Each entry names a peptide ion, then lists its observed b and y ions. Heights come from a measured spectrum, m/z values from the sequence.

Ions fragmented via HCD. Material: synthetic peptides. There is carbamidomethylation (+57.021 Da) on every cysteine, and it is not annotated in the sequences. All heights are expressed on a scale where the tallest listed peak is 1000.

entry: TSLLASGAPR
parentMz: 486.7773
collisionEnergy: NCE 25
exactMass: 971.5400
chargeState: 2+
productMz: [175.119, 189.087, 272.172, 302.171, 336.195, 343.209, 392.737, 400.230, 415.255, 436.253, 486.292, 487.262, 558.299, 573.324, 671.383, 784.468, 871.500]
height: [10, 140, 60, 340, 20, 30, 80, 210, 120, 10, 380, 690, 1000, 10, 500, 180, 20]
ion: ["y1", "b2", "y2", "b3", "y7^2", "y3", "y8^2", "y4", "b4", "y9^2", "b5", "y5", "y6", "b6", "y7", "y8", "y9"]

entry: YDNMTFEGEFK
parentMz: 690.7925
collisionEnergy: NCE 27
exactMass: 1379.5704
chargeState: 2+
productMz: [147.113, 279.098, 294.181, 393.140, 480.245, 609.288, 625.229, 756.356, 857.404, 988.444, 1102.487, 1217.514]
height: [180, 390, 250, 510, 330, 260, 40, 560, 1000, 330, 550, 390]
ion: ["y1", "b2", "y2", "b3", "y4", "y5", "b5", "y6", "y7", "y8", "y9", "y10"]

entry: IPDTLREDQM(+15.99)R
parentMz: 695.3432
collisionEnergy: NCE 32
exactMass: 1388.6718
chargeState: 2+
productMz: [175.119, 211.144, 326.171, 427.219, 450.213, 482.237, 532.761, 565.240, 590.275, 638.801, 694.282, 696.404, 825.446, 940.473, 1068.532, 1215.567]
height: [320, 67, 53, 53, 400, 40, 720, 53, 240, 147, 40, 80, 107, 1000, 107, 40]
ion: ["y1", "b2", "b3", "b4", "y3", "y7^2", "y8^2", "y4", "y9^2", "y10^2", "y5", "b6", "b7", "b8", "b9", "b10"]

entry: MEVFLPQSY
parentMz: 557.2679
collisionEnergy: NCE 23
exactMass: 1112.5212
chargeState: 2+
productMz: [182.081, 261.090, 269.113, 360.159, 494.225, 507.227, 607.309, 620.311, 717.364, 754.377, 845.423, 853.445, 932.455]
height: [560, 180, 600, 170, 1000, 200, 110, 510, 40, 40, 220, 60, 180]
ion: ["y1", "b2", "y2", "b3", "y4", "b4", "y5", "b5", "b6", "y6", "b7", "y7", "b8"]

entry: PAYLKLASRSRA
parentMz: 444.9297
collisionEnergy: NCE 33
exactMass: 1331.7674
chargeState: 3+
productMz: [169.097, 324.183, 332.160, 380.725, 444.772, 501.314, 576.321, 582.846, 618.365, 647.358, 760.442, 888.537]
height: [180, 10, 70, 60, 300, 300, 10, 1000, 960, 20, 20, 10]
ion: ["b2", "y6^2", "b3", "y7^2", "y8^2", "y9^2", "y5", "y10^2", "y11^2", "y6", "y7", "y8"]

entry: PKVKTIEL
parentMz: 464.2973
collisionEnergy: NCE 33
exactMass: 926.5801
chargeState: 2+
productMz: [132.102, 226.155, 261.145, 277.687, 325.223, 334.229, 398.750, 415.771, 453.318, 475.276, 554.366, 603.371, 667.450, 702.440, 830.535]
height: [1000, 645, 158, 39, 434, 145, 434, 118, 158, 66, 105, 303, 303, 645, 619]
ion: ["y1", "b2", "y2", "b5^2", "b3", "b6^2", "b7^2", "y7^2", "b4", "y4", "b5", "y5", "b6", "y6", "y7"]

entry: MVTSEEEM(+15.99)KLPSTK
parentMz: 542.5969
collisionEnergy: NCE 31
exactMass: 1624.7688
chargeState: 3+
productMz: [147.113, 231.116, 248.160, 332.164, 335.193, 410.733, 432.245, 475.255, 539.776, 545.329, 604.297, 647.813, 673.424, 698.337, 740.339, 747.871, 820.460, 949.502, 1078.545, 1207.588]
height: [110, 370, 110, 40, 50, 20, 540, 10, 60, 100, 110, 230, 60, 1000, 30, 210, 40, 50, 40, 20]
ion: ["y1", "b2", "y2", "b3", "y3", "y7^2", "y4", "y8^2", "y9^2", "y5", "y10^2", "y11^2", "y6", "y12^2", "b13^2", "y13^2", "y7", "y8", "y9", "y10"]

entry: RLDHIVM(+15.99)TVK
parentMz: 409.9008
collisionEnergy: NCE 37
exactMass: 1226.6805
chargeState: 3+
productMz: [147.113, 246.181, 261.643, 270.192, 318.185, 347.229, 367.719, 385.219, 441.237, 522.278, 593.333, 635.362, 734.431]
height: [190, 90, 230, 30, 240, 70, 160, 840, 60, 1000, 50, 170, 50]
ion: ["y1", "y2", "b4^2", "b2", "b5^2", "y3", "b6^2", "b3", "b7^2", "b4", "y5", "b5", "b6"]

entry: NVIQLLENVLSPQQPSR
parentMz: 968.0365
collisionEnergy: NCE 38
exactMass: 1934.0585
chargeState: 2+
productMz: [175.119, 214.119, 327.203, 359.204, 455.261, 487.262, 568.345, 615.321, 681.429, 712.374, 799.406, 810.472, 912.490, 1011.558, 1023.583, 1125.601, 1254.644, 1367.728, 1480.812, 1608.870]
height: [260, 850, 470, 540, 290, 120, 220, 20, 60, 1000, 790, 50, 730, 250, 30, 480, 460, 380, 170, 70]
ion: ["y1", "b2", "b3", "y3", "b4", "y4", "b5", "y5", "b6", "y6", "y7", "b7", "y8", "y9", "b9", "y10", "y11", "y12", "y13", "y14"]

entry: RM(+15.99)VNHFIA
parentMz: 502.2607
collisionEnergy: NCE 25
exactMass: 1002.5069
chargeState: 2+
productMz: [203.139, 327.661, 350.207, 401.195, 457.737, 517.255, 654.314, 801.382]
height: [50, 400, 20, 1000, 540, 20, 290, 70]
ion: ["y2", "b5^2", "y3", "b6^2", "b7^2", "b4", "b5", "b6"]

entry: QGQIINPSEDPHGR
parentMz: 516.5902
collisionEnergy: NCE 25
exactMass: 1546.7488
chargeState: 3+
productMz: [175.119, 186.087, 232.140, 233.630, 291.143, 314.146, 355.664, 369.199, 399.180, 427.230, 447.707, 466.252, 504.728, 540.314, 561.270, 581.279, 617.812, 654.357, 681.842, 710.322, 797.354, 894.406, 1008.449, 1082.511]
height: [10, 60, 30, 220, 30, 100, 20, 20, 40, 70, 1000, 250, 860, 60, 360, 110, 180, 100, 60, 150, 80, 260, 50, 20]
ion: ["y1", "b2", "y2", "y4^2", "y5^2", "b3", "y6^2", "y3", "y7^2", "b4", "y8^2", "y4", "y9^2", "b5", "y10^2", "y5", "y11^2", "b6", "y12^2", "y6", "y7", "y8", "y9", "b10"]

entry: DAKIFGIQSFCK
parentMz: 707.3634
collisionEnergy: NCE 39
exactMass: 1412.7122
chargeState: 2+
productMz: [147.113, 187.071, 307.143, 315.166, 428.250, 454.212, 541.244, 575.319, 632.340, 669.302, 745.424, 782.387, 839.408, 986.476, 1099.560]
height: [470, 120, 1000, 260, 590, 390, 590, 110, 50, 280, 40, 110, 400, 560, 170]
ion: ["y1", "b2", "y2", "b3", "b4", "y3", "y4", "b5", "b6", "y5", "b7", "y6", "y7", "y8", "y9"]

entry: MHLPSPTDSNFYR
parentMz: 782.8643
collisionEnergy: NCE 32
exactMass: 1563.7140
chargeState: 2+
productMz: [175.119, 269.107, 382.191, 500.230, 592.273, 648.815, 663.328, 686.326, 999.453, 1086.485, 1183.538, 1296.622]
height: [40, 850, 650, 40, 20, 50, 30, 130, 90, 60, 1000, 160]
ion: ["y1", "b2", "b3", "y8^2", "y10^2", "y11^2", "b6", "y5", "y8", "y9", "y10", "y11"]

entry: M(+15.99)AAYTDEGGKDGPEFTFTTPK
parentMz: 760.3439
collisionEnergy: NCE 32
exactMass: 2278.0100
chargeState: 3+
productMz: [147.113, 219.080, 244.166, 290.117, 345.213, 446.261, 453.180, 534.274, 593.329, 669.255, 684.346, 694.377, 712.856, 741.367, 805.888, 841.445, 863.402, 913.926, 970.488, 995.457, 1018.433, 1030.976, 1066.495, 1067.541, 1124.562, 1239.589, 1424.706, 1481.727, 1610.770]
height: [110, 1000, 810, 630, 170, 70, 30, 30, 80, 10, 40, 110, 60, 180, 180, 100, 220, 310, 20, 330, 30, 210, 70, 120, 270, 220, 20, 40, 10]
ion: ["y1", "b2", "y2", "b3", "y3", "y4", "b4", "y9^2", "y5", "b6", "y12^2", "y6", "y13^2", "y14^2", "y15^2", "y7", "y16^2", "y17^2", "y8", "y18^2", "b19^2", "y19^2", "y20^2", "y9", "y10", "y11", "y13", "y14", "y15"]